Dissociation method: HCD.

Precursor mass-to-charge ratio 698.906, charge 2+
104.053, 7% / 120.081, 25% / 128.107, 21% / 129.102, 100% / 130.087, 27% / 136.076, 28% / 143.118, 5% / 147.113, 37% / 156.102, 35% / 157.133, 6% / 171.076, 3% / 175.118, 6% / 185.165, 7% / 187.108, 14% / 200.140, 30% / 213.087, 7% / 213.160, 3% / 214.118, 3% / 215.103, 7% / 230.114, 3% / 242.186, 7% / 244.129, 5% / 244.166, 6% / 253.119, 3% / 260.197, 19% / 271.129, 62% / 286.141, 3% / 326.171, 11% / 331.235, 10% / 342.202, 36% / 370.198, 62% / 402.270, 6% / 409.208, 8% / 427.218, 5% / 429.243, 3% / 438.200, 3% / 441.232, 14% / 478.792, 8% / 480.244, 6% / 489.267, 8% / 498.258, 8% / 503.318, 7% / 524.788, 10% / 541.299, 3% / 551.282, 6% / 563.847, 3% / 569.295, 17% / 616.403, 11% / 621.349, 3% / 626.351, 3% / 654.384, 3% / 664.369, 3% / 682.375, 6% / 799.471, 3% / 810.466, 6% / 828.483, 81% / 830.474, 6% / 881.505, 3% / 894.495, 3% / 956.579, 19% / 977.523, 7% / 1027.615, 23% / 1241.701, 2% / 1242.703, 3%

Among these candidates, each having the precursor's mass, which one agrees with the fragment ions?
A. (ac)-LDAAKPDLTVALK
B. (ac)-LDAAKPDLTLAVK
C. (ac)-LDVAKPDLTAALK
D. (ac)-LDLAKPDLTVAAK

Answer: C
Matches among the b and y ions: 9 for A, 7 for B, 17 for C and 6 for D.

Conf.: almost certain, 99%
Peak labels:
mz,ion
147.113,y1
260.197,y2
331.235,y3
402.270,y4
503.318,y5
616.403,y6
828.483,y8
956.579,y9
478.792,y9²⁺
1027.615,y10
563.847,y11²⁺
1241.701,y12
156.102,b1
271.129,b2
370.198,b3
441.232,b4
894.495,b8
129.102,y1-H2O
130.087,y1-NH3
242.186,y2-H2O
810.466,y8-H2O
253.119,b2-H2O
977.523,b9-H2O
489.267,b9-H2O²⁺
524.788,b10-H2O²⁺
128.107,a1
342.202,a3
187.108,int. DV-CO
200.140,int. AK
213.087,int. PD
215.103,int. DV
244.129,int. TAA
286.141,int. DVA
326.171,int. PDL
427.218,int. PDLT
498.258,int. PDLTA
569.295,int. PDLTAA
1242.703,y12 M+1